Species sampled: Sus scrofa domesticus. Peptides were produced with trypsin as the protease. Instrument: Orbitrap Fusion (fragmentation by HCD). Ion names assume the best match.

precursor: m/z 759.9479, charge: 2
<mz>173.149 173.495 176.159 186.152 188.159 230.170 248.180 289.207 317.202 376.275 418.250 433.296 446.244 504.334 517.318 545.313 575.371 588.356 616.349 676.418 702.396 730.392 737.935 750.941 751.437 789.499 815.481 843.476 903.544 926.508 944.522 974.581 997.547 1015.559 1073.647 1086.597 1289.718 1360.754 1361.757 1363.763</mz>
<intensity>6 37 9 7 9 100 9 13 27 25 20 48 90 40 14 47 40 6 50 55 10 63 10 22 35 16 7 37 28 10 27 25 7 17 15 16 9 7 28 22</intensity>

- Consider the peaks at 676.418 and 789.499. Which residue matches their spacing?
  The gap amounts to 113.081; the matching residue is leucine or isoleucine (L/I) at residue mass 113.084.

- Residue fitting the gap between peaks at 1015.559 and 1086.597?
  Measured gap 71.038 versus residue mass 71.037: a match to alanine (A).

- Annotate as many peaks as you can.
  376.28 -> y1 +K[+229.1629] | 433.30 -> y2 +G | 504.33 -> y3 +A | 575.37 -> y4 +A | 676.42 -> y5 +T | 789.50 -> y6 +L | 903.54 -> y7 +N | 974.58 -> y8 +A | 1073.65 -> y9 +V | 317.20 -> b1 +[+229.1629]-S | 446.24 -> b2 +E | 545.31 -> b3 +V | 616.35 -> b4 +A | 730.39 -> b5 +N | 843.48 -> b6 +L | 944.52 -> b7 +T | 1015.56 -> b8 +A | 1086.60 -> b9 +A | 926.51 -> b7-H2O | 997.55 -> b8-H2O | 289.21 -> a1 | 418.25 -> a2 | 517.32 -> a3 | 588.36 -> a4 | 702.40 -> a5 | 815.48 -> a6 | 750.94 -> precursor-H2O(2+) | 751.44 -> precursor-NH3(2+) | 230.17 -> tag ion

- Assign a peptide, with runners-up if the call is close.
  [+229.1629]-SEVANLTAAGK[+229.1629] [0.99]

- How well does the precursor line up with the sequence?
  The calculated value is m/z 759.9482, and the resulting error is -0.4 ppm.

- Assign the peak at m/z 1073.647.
  Ion: y9. m/z: 1073.647. Corresponds to the last 9 residues (VANLTAAGK), charge 1+.

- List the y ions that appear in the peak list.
  y1, y2, y3, y4, y5, y6, y7, y8 and y9.